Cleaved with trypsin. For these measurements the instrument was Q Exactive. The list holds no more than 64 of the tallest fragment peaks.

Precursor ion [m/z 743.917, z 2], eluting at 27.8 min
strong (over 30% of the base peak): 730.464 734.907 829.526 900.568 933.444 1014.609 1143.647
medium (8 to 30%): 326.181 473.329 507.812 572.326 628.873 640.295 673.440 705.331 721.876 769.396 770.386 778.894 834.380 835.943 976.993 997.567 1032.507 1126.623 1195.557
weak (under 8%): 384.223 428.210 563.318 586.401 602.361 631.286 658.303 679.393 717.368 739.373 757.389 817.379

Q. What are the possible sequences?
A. ETLENAVGSIGIRK (99%)

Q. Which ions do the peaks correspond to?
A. 507.812 [y(10)++], 563.318 [y(11)-H2O++], 572.326 [y(11)++], 586.401 [y(5)], 628.873 [y(12)++], 640.295 [b(6)-H2O], 658.303 [b(6)], 673.440 [y(6)], 679.393 [y(13)++], 730.464 [y(7)], 734.907 [precursor-H2O++], 739.373 [b(7)-H2O], 829.526 [y(8)], 900.568 [y(9)], 997.567 [y(10)-NH3], 1014.609 [y(10)], 1126.623 [y(11)-NH3], 1143.647 [y(11)]

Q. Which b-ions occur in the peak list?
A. b6.